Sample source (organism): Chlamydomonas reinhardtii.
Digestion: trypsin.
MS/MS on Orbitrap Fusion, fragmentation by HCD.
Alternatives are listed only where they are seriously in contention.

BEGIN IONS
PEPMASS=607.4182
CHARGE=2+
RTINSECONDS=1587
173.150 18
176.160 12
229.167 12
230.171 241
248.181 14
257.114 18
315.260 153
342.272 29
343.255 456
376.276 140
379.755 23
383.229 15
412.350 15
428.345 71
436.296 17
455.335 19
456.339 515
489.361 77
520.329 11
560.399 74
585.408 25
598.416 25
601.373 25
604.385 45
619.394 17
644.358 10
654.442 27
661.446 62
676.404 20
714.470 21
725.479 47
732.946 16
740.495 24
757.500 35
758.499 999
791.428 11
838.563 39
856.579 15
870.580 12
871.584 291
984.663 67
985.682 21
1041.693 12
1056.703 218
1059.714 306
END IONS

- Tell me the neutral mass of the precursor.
  The value is 1212.822 Da, the product of (m/z − 1.00728) and 2.

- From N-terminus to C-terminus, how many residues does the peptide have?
  7 residues in total.

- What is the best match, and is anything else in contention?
  [TMT6plex]-IIPTALK[TMT6plex]
Confidence: high, 99%

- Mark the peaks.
  758.499 [y5]; 456.339 [b2]; 343.255 [b1]; 871.584 [y6]; 230.171 [cleaved tag]; 315.260 [a1]; 376.276 [y1]; 489.361 [y2]; 560.399 [y3]; 428.345 [a2]; 661.446 [y4]; 725.479 [b5]; 838.563 [b6]; 654.442 [b4]; 598.416 [precursor-H2O²⁺]; 740.495 [y5-H2O]; 379.755 [y5²⁺]; 436.296 [y6²⁺]; 383.229 [int. IPTA]

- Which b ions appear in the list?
  b1, b2, b4, b5 and b6.

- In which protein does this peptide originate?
  Uncharacterized protein (CHLRE_13g573400v5, A8HSV0), residues 162 to 168.